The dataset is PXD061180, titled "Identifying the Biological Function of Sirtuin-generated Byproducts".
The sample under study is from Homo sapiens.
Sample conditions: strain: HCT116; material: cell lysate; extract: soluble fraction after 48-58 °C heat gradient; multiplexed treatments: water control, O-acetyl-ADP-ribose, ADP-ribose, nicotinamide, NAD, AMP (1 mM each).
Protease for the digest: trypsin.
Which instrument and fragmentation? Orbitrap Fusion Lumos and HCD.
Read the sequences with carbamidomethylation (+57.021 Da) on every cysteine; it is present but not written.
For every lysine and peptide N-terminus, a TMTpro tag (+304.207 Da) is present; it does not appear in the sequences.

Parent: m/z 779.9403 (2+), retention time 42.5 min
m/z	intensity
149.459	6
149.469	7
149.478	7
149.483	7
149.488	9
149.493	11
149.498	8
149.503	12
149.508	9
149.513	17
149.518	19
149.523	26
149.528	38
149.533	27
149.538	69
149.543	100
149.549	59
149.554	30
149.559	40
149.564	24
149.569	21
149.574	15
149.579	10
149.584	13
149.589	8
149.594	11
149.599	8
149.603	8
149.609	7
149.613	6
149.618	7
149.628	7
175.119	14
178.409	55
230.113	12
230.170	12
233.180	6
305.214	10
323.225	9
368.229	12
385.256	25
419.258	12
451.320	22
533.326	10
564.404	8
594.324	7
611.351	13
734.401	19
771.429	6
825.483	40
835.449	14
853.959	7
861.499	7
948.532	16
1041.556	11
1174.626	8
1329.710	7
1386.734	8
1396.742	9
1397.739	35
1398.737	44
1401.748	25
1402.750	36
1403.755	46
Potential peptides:
  NVTDTIPEPLR (0.99)
PTMs: only the fixed ones
Formula: C62[13C]7H116N16[15N]2O22
Error: -1.7 ppm
Bond coverage: 7 of 10
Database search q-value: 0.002
Protein: Lon protease homolog, mitochondrial (LONP1, P36776)
Observed mass: 1557.866 Da
Specificity: one end was not made by the enzyme
Annotated peaks: 175.119 -> y1; 305.214 -> intact tag; 368.229 -> y3-NH3; 385.256 -> y3; 419.258 -> b1; 594.324 -> y5-NH3; 611.351 -> y5; 734.401 -> b4; 771.429 -> p-NH3²⁺; 825.483 -> y7; 835.449 -> b5; 948.532 -> b6; 1041.556 -> y9; 1174.626 -> b8